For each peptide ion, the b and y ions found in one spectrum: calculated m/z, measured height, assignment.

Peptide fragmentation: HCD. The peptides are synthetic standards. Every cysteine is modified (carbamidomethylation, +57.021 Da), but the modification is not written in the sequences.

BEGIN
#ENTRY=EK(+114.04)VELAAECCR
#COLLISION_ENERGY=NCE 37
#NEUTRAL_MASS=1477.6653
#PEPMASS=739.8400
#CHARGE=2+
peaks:
  1107.492; I=100.0 = y9
  1008.424; I=92.0 = y8
  879.381; I=62.0 = y7
  766.297; I=76.0 = y6
  695.260; I=42.0 = y5
  624.223; I=15.0 = y4
  495.180; I=17.0 = y3
  471.256; I=9.0 = b3
  372.188; I=16.0 = b2
  335.150; I=5.0 = y2
  175.119; I=17.0 = y1
END

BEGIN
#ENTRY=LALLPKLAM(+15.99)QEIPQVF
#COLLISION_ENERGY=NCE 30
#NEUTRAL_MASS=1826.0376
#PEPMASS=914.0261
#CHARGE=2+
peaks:
  1416.755; I=2.0 = y12
  1337.786; I=32.0 = b12
  1224.702; I=13.0 = b11
  1095.659; I=2.0 = b10
  967.601; I=3.0 = b9
  831.487; I=2.0 = b15++
  820.565; I=4.0 = b8
  749.528; I=6.0 = b7
  669.397; I=1.0 = b12++
  636.444; I=2.0 = b6
  612.855; I=9.0 = b11++
  603.350; I=3.0 = y5
  548.333; I=2.0 = b10++
  508.349; I=1.0 = b5
  490.266; I=100.0 = y4
  411.297; I=12.0 = b4
  393.213; I=4.0 = y3
  298.213; I=35.0 = b3
  265.155; I=6.0 = y2
  185.128; I=11.0 = b2
  166.086; I=5.0 = y1
END

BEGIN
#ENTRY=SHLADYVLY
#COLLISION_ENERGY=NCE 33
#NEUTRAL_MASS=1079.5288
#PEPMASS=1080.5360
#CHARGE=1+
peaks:
  899.462; I=5.0 = b8
  786.378; I=30.0 = b7
  687.310; I=55.0 = b6
  524.246; I=66.0 = b5
  409.219; I=22.0 = b4
  338.182; I=82.0 = b3
  295.165; I=2.0 = y2
  225.098; I=100.0 = b2
END

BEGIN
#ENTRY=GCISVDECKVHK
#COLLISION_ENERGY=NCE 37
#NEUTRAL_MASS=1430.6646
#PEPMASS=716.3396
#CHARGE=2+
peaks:
  1214.620; I=6.0 = y10
  1148.507; I=2.0 = b10
  1101.536; I=28.0 = y9
  1014.504; I=12.0 = y8
  915.435; I=23.0 = y7
  671.366; I=7.0 = y5
  632.271; I=14.0 = b6
  607.814; I=2.0 = y10++
  551.271; I=3.0 = y9++
  517.244; I=4.0 = b5
  511.335; I=6.0 = y4
  507.755; I=2.0 = y8++
  458.221; I=3.0 = y7++
  418.175; I=6.0 = b4
  383.240; I=10.0 = y3
  331.143; I=8.0 = b3
  284.172; I=23.0 = y2
  218.059; I=100.0 = b2
  147.113; I=8.0 = y1
END

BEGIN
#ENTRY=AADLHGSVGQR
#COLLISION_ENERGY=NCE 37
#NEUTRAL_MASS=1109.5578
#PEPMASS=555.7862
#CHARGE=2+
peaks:
  968.491; I=6.0 = y9
  853.464; I=6.0 = y8
  751.373; I=1.0 = b8
  740.380; I=48.0 = y7
  652.305; I=3.0 = b7
  603.321; I=100.0 = y6
  565.273; I=3.0 = b6
  546.299; I=15.0 = y5
  520.268; I=4.0 = y10++
  508.251; I=4.0 = b5
  484.749; I=5.0 = y9++
  459.267; I=5.0 = y4
  427.236; I=8.0 = y8++
  371.193; I=15.0 = b4
  370.694; I=53.0 = y7++
  360.199; I=5.0 = y3
  303.178; I=1.0 = y2
  258.108; I=42.0 = b3
  175.119; I=11.0 = y1
  143.081; I=11.0 = b2
END

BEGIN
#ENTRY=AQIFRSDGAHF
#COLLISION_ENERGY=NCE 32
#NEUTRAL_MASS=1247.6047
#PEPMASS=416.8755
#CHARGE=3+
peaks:
  946.474; I=5.2 = b9
  936.432; I=12.1 = y8
  875.437; I=22.4 = b8
  789.364; I=6.9 = y7
  633.263; I=12.1 = y6
  589.291; I=13.8 = y10++
  525.262; I=100.0 = y9++
  468.720; I=58.6 = y8++
  431.204; I=15.5 = y4
  395.186; I=24.1 = y7++
  374.182; I=10.3 = y3
  303.145; I=67.2 = y2
  200.103; I=79.3 = b2
  166.086; I=75.9 = y1
END

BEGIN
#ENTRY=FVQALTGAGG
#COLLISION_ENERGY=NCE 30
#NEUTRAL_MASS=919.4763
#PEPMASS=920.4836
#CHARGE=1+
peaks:
  788.430; I=9.0 = b8
  717.393; I=7.0 = b7
  674.347; I=4.0 = y8
  660.372; I=14.0 = b6
  559.324; I=22.0 = b5
  546.288; I=4.0 = y7
  475.251; I=10.0 = y6
  446.240; I=92.0 = b4
  375.203; I=100.0 = b3
  362.167; I=17.0 = y5
  261.119; I=6.0 = y4
  247.144; I=20.0 = b2
  204.098; I=4.0 = y3
  133.061; I=2.0 = y2
END

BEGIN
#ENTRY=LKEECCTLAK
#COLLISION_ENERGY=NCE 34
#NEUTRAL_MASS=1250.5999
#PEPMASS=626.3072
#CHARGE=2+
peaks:
  1138.523; I=8.0 = y9
  1105.502; I=7.0 = b9
  1034.464; I=7.0 = b8
  1010.428; I=100.0 = y8
  921.380; I=18.0 = b7
  881.386; I=35.0 = y7
  752.343; I=24.0 = y6
  592.312; I=9.0 = y5
  569.765; I=56.0 = y9++
  517.736; I=2.0 = b8++
  505.718; I=2.0 = y8++
  432.282; I=12.0 = y4
  371.229; I=19.0 = b3
  331.234; I=12.0 = y3
  242.186; I=24.0 = b2
  218.150; I=39.0 = y2
  147.113; I=44.0 = y1
END

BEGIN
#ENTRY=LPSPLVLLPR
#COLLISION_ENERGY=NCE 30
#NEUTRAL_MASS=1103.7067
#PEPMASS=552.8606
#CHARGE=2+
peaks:
  991.630; I=15.0 = y9
  894.577; I=88.0 = y8
  807.545; I=92.0 = y7
  710.492; I=20.0 = y6
  597.408; I=41.0 = y5
  498.340; I=43.0 = y4
  496.319; I=71.0 = y9++
  447.792; I=18.0 = y8++
  404.276; I=100.0 = y7++
  395.229; I=5.0 = b4
  385.256; I=12.0 = y3
  298.176; I=30.0 = b3
  272.172; I=12.0 = y2
  211.144; I=42.0 = b2
  175.119; I=15.0 = y1
END